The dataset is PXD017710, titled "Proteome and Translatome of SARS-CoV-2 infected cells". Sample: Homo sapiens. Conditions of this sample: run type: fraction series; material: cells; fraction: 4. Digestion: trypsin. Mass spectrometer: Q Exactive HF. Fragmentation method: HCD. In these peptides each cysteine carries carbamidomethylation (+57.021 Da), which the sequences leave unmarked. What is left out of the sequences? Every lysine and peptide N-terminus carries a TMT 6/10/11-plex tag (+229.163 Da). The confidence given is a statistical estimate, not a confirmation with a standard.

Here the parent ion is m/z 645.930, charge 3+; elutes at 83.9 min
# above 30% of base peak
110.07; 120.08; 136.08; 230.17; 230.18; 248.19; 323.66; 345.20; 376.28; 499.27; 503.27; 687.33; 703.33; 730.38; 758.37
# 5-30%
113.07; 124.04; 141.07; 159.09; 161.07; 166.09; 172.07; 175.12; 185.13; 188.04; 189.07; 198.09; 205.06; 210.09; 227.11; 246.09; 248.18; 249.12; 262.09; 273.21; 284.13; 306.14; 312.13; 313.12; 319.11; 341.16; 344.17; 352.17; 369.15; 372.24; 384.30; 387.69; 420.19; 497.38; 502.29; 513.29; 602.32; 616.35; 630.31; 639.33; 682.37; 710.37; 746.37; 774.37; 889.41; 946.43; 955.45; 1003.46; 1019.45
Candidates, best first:
1) DPGMGAMGGM[+15.9949]GGGMGGGM[+15.9949]F [50%]
2) DPGMGAMGGMGGGM[+15.9949]GGGM[+15.9949]F [40%]
3) DPGMGAMGGM[+15.9949]GGGM[+15.9949]GGGMF [5%]
The fragments leave the site open.
Assigned peaks (best match): 687.33 is b5, 758.37 is b6, 499.27 is b3, 120.08 is immonium F, 230.17 is intact tag, 345.20 is b1, 730.38 is a6, 249.12 is y2-CH4SO, 246.09 is internal GMG, 166.09 is y1, 1003.46 is b9, 630.31 is b4, 172.07 is internal GGG, 319.11 is internal GGM[+15.9949]G, 313.12 is y2, 262.09 is internal GGM[+15.9949], 306.14 is y3-CH4SO, 420.19 is y5-CH4SO, 946.43 is b8, 889.41 is b7, 602.32 is a4